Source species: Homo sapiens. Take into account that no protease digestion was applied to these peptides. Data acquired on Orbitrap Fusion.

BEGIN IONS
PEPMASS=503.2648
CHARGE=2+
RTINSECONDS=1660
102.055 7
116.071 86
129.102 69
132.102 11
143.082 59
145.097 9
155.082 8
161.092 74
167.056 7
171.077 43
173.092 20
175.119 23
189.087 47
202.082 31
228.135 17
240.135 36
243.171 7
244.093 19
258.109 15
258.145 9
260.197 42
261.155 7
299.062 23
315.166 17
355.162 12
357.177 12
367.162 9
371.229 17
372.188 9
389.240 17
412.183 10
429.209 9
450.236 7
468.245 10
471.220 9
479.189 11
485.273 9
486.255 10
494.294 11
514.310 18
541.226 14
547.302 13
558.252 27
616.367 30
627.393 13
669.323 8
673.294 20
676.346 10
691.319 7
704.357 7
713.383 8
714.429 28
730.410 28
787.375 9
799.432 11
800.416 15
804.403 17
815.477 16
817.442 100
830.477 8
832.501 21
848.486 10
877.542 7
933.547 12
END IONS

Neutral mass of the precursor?
That works out to 1004.515 Da: (m/z − 1.00728) × 2.

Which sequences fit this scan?
STSNLNEKI (confidence 0.99)

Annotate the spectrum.
* 817.442 = y(7)
* 161.092 = a(2)
* 189.087 = b(2)
* 171.077 = b(2)-H2O
* 260.197 = y(2)
* 616.367 = y(5)
* 730.410 = y(6)
* 315.166 = int SNL
* 371.229 = y(3)-H2O
* 389.240 = y(3)
* 258.109 = b(3)-H2O
* 800.416 = y(7)-NH3
* 357.177 = int LNE
* 799.432 = y(7)-H2O
* 132.102 = y(1)
* 486.255 = y(4)-NH3
* 372.188 = int NEK
* 429.209 = int SNLN
* 485.273 = y(4)-H2O
* 471.220 = int NLNE
* 713.383 = y(6)-NH3
* 243.171 = y(2)-NH3
* 102.055 = E immonium

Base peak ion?
The peak at m/z 817.442 is y(7): the last 7 residues (SNLNEKI), charge 1+.

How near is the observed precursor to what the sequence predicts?
Taking 503.2642 as the calculated m/z, the error equals +1.2 ppm.

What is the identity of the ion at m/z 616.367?
The m/z 616.367 peak is y(5), meaning the last 5 residues (LNEKI), charge 1+.